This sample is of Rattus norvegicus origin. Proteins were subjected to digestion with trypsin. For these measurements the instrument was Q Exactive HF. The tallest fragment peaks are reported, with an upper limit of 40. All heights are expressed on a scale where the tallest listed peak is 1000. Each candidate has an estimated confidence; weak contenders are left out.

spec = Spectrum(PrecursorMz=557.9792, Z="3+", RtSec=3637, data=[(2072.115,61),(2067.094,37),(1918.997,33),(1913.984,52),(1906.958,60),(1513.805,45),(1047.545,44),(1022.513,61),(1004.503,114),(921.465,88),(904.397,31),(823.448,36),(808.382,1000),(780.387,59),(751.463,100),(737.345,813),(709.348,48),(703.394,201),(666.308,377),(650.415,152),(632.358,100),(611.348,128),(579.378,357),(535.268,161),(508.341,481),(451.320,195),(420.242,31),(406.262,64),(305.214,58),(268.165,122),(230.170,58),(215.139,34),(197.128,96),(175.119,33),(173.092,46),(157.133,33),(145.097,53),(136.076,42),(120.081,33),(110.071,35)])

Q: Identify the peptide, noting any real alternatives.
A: (tmtpro)-N(deam)DMAALTAAGK(tmtpro)
Match probability: 99%

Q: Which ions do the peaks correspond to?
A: b5 (808.382), b4 (737.345), y2 (508.341), b3 (666.308), y3 (579.378), y1 (451.320), b2 (535.268), y4 (650.415), b7-H2O (1004.503), y5 (751.463), int. LT-H2O (197.128), b6 (921.465), b7 (1022.513), a5 (780.387), cleaved tag (305.214), int. TA-CO (145.097), a4 (709.348), int. TA (173.092), int. LT (215.139), b1 (420.242)

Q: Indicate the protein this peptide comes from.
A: ATP synthase F(1) complex subunit gamma, mitochondrial (Atp5f1c, P35435), residues 91 to 101; it is shared, with other genes numbering 1.

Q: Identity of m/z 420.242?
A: At m/z 420.242 the ion is b1, which denotes the first residue (N), charge 1+.

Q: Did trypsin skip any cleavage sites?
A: No, none.